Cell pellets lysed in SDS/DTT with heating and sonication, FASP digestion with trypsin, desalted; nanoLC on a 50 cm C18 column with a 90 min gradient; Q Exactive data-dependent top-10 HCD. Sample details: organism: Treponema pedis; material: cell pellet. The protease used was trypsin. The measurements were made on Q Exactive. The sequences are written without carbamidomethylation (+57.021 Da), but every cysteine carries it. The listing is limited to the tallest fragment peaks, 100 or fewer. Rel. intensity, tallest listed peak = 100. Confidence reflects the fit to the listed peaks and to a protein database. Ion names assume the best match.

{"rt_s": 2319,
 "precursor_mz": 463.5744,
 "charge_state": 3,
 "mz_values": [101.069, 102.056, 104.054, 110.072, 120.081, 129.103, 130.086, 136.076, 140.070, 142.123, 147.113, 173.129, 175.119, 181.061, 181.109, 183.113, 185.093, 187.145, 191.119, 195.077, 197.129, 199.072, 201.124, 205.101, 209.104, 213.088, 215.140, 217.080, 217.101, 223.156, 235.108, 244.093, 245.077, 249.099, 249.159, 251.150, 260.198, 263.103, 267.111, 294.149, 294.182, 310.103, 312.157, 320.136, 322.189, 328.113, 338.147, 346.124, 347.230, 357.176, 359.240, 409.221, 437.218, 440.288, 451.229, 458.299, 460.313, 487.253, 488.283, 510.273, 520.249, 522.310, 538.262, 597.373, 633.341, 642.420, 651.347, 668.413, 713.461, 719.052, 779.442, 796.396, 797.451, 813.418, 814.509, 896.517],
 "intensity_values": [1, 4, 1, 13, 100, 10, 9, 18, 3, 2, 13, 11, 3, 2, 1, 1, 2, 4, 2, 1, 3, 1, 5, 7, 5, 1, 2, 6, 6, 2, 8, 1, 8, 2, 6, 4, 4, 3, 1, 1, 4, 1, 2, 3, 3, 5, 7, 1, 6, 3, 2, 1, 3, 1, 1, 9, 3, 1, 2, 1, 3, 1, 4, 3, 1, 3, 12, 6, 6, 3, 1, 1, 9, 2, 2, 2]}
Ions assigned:
147.113: y1 +K
260.198: y2 +L
347.230: y3 +S
460.313: y4 +I
597.373: y5 +H
668.413: y6 +A
797.451: y7 +E
896.517: y8 +V
263.103: b2 +FD
129.103: y1-H2O
130.086: y1-NH3
779.442: y7-H2O
235.108: a2
173.129: internal-TV-CO
181.109: internal-AH-CO
183.113: internal-TV-H2O
201.124: internal-TV
209.104: internal-AH
223.156: internal-HI-CO
245.077: internal-DE
251.150: internal-HI
320.136: internal-EAH-H2O
322.189: internal-AHI
328.113: internal-DET-H2O
338.147: internal-EAH
346.124: internal-DET
409.221: internal-AHIS
437.218: internal-VEAH
451.229: internal-EAHI
102.056: imm. E
110.072: imm. H
120.081: imm. F
Putative peptide: FDETVEAHISLK [0.99]
Molecular formula: C62H97N15O21
Backbone bonds with an ion: 9 of 11
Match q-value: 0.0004
Precursor neutral mass: 1387.701 Da
Apparently also in the isolation window: ITAALPTIK/2 at m/z 464.30, with b2 215.140, y4 458.299, y6 642.420, y7 713.461, y8 814.509